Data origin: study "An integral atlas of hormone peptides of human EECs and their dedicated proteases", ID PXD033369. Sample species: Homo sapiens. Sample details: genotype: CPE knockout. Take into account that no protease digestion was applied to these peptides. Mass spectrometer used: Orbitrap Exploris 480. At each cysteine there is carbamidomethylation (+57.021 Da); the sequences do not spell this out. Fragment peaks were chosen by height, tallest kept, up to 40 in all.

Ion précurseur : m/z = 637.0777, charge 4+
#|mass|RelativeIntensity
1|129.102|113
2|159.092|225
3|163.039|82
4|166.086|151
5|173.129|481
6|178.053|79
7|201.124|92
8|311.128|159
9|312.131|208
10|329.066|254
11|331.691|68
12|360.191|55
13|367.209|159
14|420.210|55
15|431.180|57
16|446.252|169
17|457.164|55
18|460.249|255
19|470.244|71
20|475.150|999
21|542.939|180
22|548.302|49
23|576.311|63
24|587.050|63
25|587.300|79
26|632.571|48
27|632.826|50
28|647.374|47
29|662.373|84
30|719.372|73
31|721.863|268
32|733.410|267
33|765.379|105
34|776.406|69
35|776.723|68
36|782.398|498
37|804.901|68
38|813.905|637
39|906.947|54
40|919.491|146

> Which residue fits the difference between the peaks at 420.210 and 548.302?
The observed gap, 128.092, agrees with the residue mass of lysine (K), 128.095.

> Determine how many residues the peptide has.
Peptide length = 22 residues.

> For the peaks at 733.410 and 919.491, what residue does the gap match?
Spacing 186.081 -> tryptophan (W), residue mass 186.079.

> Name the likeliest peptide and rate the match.
SIPRAHAWPSPYKDYEVKKEGS
Conf.: 99%

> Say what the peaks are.
159.092: imm(W), 173.129: a2+, 201.124: b2+, 331.691: b6++, 367.209: b7++, 420.210: y4+, 460.249: b8++, 470.244: y8++, 542.939: y14+++, 548.302: y5+, 587.050: y20++++, 587.300: y20++++ isotope, 632.571: p-H2O++++, 632.826: p-NH3++++, 647.374: y6+, 662.373: b6+, 719.372: internal-PRAHAW, 721.863: y12++, 733.410: b7+, 765.379: y13++, 782.398: y20+++, 804.901: y14-H2O++, 813.905: y14++, 906.947: y15++, 919.491: b8+